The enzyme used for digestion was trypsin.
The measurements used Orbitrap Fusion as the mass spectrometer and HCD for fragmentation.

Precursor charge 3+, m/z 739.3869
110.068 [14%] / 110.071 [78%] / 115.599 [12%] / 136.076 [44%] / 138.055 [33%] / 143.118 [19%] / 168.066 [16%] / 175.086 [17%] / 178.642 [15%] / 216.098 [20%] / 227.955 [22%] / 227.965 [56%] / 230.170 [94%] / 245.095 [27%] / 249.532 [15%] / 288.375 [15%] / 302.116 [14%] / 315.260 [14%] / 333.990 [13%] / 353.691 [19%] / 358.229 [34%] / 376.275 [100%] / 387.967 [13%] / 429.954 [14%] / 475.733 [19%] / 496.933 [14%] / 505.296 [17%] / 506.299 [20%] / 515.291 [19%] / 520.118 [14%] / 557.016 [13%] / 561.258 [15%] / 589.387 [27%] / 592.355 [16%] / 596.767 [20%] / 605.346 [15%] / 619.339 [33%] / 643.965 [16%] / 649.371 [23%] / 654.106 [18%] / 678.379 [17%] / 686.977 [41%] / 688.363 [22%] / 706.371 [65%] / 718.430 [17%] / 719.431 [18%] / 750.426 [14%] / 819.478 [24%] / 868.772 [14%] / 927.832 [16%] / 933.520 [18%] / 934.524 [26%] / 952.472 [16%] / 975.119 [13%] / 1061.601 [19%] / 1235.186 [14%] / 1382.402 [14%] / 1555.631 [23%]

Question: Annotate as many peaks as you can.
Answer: 376.275 (y1) | 589.387 (y3) | 718.430 (y4) | 933.520 (y6) | 358.229 (b1) | 505.296 (b2) | 619.339 (b3) | 706.371 (b4) | 688.363 (b4-H2O) | 678.379 (a4) | 302.116 (PM[Oxidation]G internal) | 136.076 (Y immonium) | 230.170 (cleaved tag)

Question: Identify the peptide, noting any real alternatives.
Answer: [TMT6plex]-QFNSPM[Oxidation]GLYSQENVK[TMT6plex]
Probability correct: 0.99
Next best: none

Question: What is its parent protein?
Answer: Uncharacterized protein, isoform M (CG8154, M9PF57), residues 12 to 26 (not unique: other genes encoding it, 4).